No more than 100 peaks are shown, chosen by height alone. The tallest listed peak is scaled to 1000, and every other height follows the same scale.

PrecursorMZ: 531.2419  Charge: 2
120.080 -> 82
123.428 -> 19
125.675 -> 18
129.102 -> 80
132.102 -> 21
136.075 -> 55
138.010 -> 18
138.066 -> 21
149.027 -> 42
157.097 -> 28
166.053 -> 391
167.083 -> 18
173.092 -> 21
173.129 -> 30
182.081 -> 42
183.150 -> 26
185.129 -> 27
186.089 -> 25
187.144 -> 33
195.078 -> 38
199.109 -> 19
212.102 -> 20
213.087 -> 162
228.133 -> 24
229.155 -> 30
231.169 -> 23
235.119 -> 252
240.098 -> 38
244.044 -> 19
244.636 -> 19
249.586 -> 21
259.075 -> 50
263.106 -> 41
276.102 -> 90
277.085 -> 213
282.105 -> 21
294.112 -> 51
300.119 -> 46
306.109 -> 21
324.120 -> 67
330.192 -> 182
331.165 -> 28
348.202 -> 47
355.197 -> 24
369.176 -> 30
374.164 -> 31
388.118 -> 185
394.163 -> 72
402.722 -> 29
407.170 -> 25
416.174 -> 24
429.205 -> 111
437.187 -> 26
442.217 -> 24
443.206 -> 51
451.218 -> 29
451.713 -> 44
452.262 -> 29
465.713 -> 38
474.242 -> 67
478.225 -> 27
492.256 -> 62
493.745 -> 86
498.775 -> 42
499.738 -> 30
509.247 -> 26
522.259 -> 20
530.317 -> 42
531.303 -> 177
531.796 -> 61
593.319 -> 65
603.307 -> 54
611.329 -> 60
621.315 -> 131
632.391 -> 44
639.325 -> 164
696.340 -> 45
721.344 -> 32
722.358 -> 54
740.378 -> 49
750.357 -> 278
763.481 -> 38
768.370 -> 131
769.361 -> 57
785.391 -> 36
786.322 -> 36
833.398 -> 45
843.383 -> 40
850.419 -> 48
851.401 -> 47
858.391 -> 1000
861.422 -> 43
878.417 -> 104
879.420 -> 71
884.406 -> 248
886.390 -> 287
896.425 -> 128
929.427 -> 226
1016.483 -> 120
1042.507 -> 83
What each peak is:
166.053 y1
294.112 y2
235.119 b2
348.202 b3
492.256 b5
639.325 b6
768.370 b7
896.425 b8
276.102 y2-18
277.085 y2-17
330.192 b3-18
474.242 b5-18
621.315 b6-18
750.357 b7-18
878.417 b8-18
611.329 a6
740.378 a7
355.197 int(PLGS)
120.080 Imm-F
879.420 b8-18 iso1
Assignment: HPLGSFEQM[Oxidation], probability 99%
Mods: oxidation on M9
Theoretical neutral mass: 1060.4648 Da
Intensity explained: 33%
Bonds covered: 6 of 8
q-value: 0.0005
Protein match: V-type proton ATPase subunit d 1 (ATP6V0D1, P61421)
Residues: 130-138
Taxon: Homo sapiens
Observed mass: 1060.469 Da

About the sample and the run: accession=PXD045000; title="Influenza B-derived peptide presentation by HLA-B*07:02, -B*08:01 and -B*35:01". The sample originates from Homo sapiens. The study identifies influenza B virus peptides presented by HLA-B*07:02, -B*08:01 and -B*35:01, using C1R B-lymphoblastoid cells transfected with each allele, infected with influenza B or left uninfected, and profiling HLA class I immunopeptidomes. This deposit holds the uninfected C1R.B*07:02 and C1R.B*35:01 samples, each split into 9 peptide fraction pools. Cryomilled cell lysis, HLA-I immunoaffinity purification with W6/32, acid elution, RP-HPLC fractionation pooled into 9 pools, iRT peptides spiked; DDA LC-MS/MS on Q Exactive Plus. The sample: strain: C1R.B*35:01; material: B-lymphoblastoid cells; genotype: transfected with HLA-B*35:01; treatment: uninfected; extract: HLA class I peptides immunopurified with W6/32 antibody; fraction: pool 7. Peptides analyzed as is, no protease digest.